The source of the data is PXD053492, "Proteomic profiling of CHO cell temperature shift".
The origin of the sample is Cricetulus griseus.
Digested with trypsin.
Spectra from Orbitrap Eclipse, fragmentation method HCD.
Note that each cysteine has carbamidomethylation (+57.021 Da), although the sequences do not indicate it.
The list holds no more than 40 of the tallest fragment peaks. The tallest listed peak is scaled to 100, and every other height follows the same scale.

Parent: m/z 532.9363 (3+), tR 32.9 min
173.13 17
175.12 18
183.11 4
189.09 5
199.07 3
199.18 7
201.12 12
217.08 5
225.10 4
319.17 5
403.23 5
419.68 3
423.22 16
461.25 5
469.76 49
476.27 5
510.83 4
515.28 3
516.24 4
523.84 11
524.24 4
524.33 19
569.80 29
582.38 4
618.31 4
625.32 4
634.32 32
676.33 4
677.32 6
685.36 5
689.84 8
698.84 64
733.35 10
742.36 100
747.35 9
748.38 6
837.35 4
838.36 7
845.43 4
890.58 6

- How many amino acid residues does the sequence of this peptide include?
  14 amino acid residues.

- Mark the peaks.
  y1+ +R (175.12); y6+ (685.36); y8++ +PR (469.76); y10++ +AE (569.80); y11++ +E (634.32); y11+++ (423.22); y12++ +E (698.84); y13++ +S (742.36); b2+ +LS (201.12); y8-NH3++ (461.25); y11-H2O++ (625.32); y12-H2O++ (689.84); y13-H2O++ (733.35); b2-H2O+ (183.11); a2+ (173.13); int. SE-CO (189.09); int. SE-H2O (199.07); int. SE (217.08)

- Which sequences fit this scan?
  LSEEAEPRPTTPNR
Est. probability: 99%